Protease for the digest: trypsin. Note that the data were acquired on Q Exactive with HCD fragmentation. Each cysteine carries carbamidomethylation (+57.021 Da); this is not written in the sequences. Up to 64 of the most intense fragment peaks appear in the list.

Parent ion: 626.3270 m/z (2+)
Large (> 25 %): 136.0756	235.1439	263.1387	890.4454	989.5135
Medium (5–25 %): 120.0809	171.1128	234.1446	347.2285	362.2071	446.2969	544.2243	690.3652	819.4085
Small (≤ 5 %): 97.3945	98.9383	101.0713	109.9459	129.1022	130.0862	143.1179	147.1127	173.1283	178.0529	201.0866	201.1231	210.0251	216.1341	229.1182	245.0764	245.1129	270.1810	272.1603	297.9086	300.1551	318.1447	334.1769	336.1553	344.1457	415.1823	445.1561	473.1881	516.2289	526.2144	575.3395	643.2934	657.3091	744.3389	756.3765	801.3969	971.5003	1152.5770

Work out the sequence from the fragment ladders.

Precursor at m/z 626.3270 and 2+, hence neutral mass 1250.639 Da.

y series (read from the C-terminus; start 19.018, water plus a proton):
y1 147.1127: +128.0949 = K
y2 234.1446: +87.0319 = S
y3 347.2285: +113.0839 = L/I
y4 446.2969: +99.0684 = V
y5 575.3395: +129.0426 = E
y6 690.3652: +115.0257 = D
y7 819.4085: +129.0433 = E
y8 890.4454: +71.0369 = A
y9 989.5135: +99.0681 = V
y10 1152.5770: +163.0635 = Y
From the end of the y ladder to the whole peptide (MH+): 99.07 = V

Reading from the N-terminal end, the b series starts at a proton (1.007):
b2 263.1387: +262.1314 = a gap that fits V + Y (order open)
b3 362.2071: +99.0684 = V

The assignment is VYVAEDEVLSK, and calculation gives its mass as 1250.639 Da. The steps do not tell L from I, so the letters chosen there are not shown by the ladders.

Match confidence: 99%
Interpreted peaks: 147.1127 -> y1, 234.1446 -> y2, 347.2285 -> y3, 446.2969 -> y4, 575.3395 -> y5, 690.3652 -> y6, 819.4085 -> y7, 890.4454 -> y8, 989.5135 -> y9, 1152.5770 -> y10, 263.1387 -> b2, 362.2071 -> b3, 129.1022 -> y1-H2O, 130.0862 -> y1-NH3, 216.1341 -> y2-H2O, 801.3969 -> y7-H2O, 971.5003 -> y9-H2O, 235.1439 -> a2, 143.1179 -> internal VA-CO, 171.1128 -> internal VA, 173.1283 -> internal LS-CO, 201.0866 -> internal AE, 201.1231 -> internal LS, 229.1182 -> internal EV, 245.0764 -> internal ED, 300.1551 -> internal VAE, 334.1769 -> internal YVA, 344.1457 -> internal DEV, 415.1823 -> internal VAED, 445.1561 -> internal AEDE, 473.1881 -> internal EDEV, 136.0756 -> imm(Y)